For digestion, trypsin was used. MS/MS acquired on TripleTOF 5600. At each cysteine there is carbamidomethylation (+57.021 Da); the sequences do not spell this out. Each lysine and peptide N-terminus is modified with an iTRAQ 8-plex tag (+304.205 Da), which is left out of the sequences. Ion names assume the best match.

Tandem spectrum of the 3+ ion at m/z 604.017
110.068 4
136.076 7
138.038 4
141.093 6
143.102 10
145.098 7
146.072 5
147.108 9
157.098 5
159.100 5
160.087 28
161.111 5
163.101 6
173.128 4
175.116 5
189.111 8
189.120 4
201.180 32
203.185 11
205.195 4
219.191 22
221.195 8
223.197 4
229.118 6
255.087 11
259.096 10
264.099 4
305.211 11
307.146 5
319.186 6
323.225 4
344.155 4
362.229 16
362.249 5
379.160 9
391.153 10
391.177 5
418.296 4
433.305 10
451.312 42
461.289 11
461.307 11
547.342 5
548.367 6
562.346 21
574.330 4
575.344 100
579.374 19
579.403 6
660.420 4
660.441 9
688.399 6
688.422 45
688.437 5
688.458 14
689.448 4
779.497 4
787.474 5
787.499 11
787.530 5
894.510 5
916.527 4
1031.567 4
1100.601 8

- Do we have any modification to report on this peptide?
  Nope.

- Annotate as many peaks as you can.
  451.312 y1+, 579.374 y2+, 779.497 y4+, 894.510 y5+, 362.229 b1+, 461.307 b2+, 575.344 b3+, 688.437 b4+, 787.499 b5+, 916.527 b6+, 1031.567 b7+, 562.346 y2-NH3+, 1100.601 b8-H2O+, 433.305 a2+, 547.342 a3+, 305.211 tag ion

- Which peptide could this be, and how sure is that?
  GVNIVEDSLQK
Confidence in the match: 0.99

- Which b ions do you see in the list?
  b1, b2, b3, b4, b5, b6 and b7.

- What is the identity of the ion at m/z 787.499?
  m/z 787.499 represents b5+, namely the first 5 residues (GVNIV), charge 1+.

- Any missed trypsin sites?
  None were missed.

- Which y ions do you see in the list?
  y1, y2, y4 and y5.